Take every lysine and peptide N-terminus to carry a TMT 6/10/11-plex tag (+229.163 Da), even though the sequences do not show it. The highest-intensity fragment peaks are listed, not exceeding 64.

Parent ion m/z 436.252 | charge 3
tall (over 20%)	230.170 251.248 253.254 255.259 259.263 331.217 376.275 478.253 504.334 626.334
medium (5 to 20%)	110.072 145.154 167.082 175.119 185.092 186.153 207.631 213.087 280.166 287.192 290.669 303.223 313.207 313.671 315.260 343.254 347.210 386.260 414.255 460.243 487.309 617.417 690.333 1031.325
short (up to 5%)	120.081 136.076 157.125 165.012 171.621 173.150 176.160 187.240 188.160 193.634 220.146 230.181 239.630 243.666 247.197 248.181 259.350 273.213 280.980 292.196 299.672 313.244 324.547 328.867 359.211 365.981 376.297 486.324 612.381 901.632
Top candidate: TM[Oxidation]PDLQK [99%]
Mods: oxidation on M2
Chemical formula: C51[13C]8H101N11[15N]2O17S
Calculated monoisotopic mass: 1305.7368 Da
Share of listed intensity explained: 41%
Backbone bonds with an ion: 5 of 6
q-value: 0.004
Source protein: SMP domain-containing protein (KIW84_061670, A0A9D4W6B4)
Species: Pisum sativum
Measured neutral mass: 1305.734 Da
Assigned peaks:
whole tag: 230.170
a1+: 303.223
b1+: 331.217
y1+: 376.275
b2-CH4SO+: 414.255
b2-H2O+: 460.243
b2+: 478.253
y2-H2O+: 486.324
y2-NH3+: 487.309
y2+: 504.334
y3+: 617.417
b4-CH4SO+: 626.334
b4+: 690.333

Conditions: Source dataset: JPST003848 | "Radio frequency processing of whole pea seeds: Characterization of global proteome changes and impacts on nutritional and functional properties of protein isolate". Species: Lathyrus oleraceus subsp. oleraceus. Conditions of this sample: material: seed protein isolate. enzyme=trypsin. The mass spectrometer was Q Exactive.